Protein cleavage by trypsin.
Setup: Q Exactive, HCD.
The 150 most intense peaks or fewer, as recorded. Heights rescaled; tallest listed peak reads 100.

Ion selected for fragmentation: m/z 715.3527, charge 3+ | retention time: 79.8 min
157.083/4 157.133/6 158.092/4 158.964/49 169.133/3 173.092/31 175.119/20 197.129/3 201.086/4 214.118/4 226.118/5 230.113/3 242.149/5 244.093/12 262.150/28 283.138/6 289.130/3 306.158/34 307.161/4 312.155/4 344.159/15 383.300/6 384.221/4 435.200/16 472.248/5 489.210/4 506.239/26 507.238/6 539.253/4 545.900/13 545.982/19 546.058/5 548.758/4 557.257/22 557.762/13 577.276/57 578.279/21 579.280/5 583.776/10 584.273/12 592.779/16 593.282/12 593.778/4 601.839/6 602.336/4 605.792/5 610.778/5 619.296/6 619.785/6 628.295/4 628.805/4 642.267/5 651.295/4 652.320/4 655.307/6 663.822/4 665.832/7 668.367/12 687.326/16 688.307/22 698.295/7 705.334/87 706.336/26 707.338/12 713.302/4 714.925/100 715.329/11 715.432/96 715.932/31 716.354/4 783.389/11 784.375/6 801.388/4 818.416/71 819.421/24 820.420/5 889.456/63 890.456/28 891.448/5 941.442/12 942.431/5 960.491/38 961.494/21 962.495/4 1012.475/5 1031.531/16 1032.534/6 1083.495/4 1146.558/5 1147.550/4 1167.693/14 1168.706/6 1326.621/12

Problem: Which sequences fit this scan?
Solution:
1. TAGNKPVDQSDAAAIQAAEMR, 0.99

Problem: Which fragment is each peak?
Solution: 705.334 -> y6; 818.416 -> y7; 889.456 -> y8; 577.276 -> y5; 960.491 -> y9; 306.158 -> y2; 173.092 -> b2; 890.456 -> y8 isotope; 506.239 -> y4; 706.336 -> y6 isotope; 819.421 -> y7 isotope; 688.307 -> y6-17; 557.257 -> b11^2; 961.494 -> y9 isotope; 578.279 -> y5 isotope; 175.119 -> y1; 435.200 -> y3; 592.779 -> b12^2; 1031.531 -> y10; 687.326 -> y6-18; 344.159 -> b4; 557.762 -> b11^2 isotope; 244.093 -> internal-DQ; 1326.621 -> b14; 593.282 -> b12^2 isotope; 668.367 -> b7; 584.273 -> b12-17^2; 707.338 -> y6 2nd isotope; 783.389 -> b8; 583.776 -> b12-18^2; 1032.534 -> y10 isotope; 655.307 -> b14-17^2; 784.375 -> b16^2; 619.785 -> b13-17^2; 619.296 -> b13-18^2; 242.149 -> internal-IQ; 820.420 -> y7 2nd isotope; 472.248 -> b5; 1146.558 -> y11; 579.280 -> y5 2nd isotope; 642.267 -> internal-PVDQSD; 307.161 -> y2 isotope; 312.155 -> internal-PVD; 548.758 -> b11-17^2; 801.388 -> y7-17; 593.778 -> b12^2 2nd isotope; 663.822 -> b14^2; 962.495 -> y9 2nd isotope; 628.295 -> b13^2; 201.086 -> internal-AE; 214.118 -> internal-AAA; 384.221 -> internal-AAIQ; 489.210 -> y4-17; 158.092 -> y1-17; 289.130 -> y2-17; 197.129 -> internal-PV; 230.113 -> b3; 169.133 -> internal-PV-28